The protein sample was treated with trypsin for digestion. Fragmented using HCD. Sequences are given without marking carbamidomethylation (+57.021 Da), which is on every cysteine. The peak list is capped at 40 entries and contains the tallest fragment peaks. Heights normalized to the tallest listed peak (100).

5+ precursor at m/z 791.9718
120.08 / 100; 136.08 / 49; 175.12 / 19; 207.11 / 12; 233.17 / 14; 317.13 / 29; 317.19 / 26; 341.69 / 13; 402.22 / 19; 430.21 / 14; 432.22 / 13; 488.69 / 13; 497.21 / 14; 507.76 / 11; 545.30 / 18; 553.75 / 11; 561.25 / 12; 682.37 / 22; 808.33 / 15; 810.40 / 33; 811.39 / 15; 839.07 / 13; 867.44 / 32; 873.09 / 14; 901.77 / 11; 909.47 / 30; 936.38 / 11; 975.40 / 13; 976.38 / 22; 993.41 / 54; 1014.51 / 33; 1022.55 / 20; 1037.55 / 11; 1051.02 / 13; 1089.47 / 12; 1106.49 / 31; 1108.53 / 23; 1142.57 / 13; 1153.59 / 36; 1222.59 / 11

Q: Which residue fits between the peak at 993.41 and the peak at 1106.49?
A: The spacing comes out at 113.08. That corresponds to leucine or isoleucine (L/I), residue mass 113.08.

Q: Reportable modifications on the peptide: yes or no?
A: Modifications to report: none.

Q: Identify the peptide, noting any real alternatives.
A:
1) QDHTYYQGLFSTADLDSMLRNEEVQFGQHLDAAR | very strong, 99%

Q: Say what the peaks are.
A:
- y1+, 175.12
- y3+, 317.19
- y4+, 432.22
- y5+, 545.30
- y6+, 682.37
- y6++, 341.69
- y8+, 867.44
- y9+, 1014.51
- y9++, 507.76
- y10+, 1142.57
- y18++, 1051.02
- y19++, 1108.53
- y21++, 1222.59
- y22+++, 839.07
- y24+++, 901.77
- b6+, 808.33
- b7+, 936.38
- b8+, 993.41
- b8++, 497.21
- b9+, 1106.49
- b9++, 553.75
- b8-H2O+, 975.40
- b8-NH3+, 976.38
- b8-NH3++, 488.69
- b9-NH3+, 1089.47
- immonium F, 120.08
- immonium Y, 136.08

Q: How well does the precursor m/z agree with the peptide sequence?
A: Calculated m/z 791.9719 implies an error of -0.1 ppm.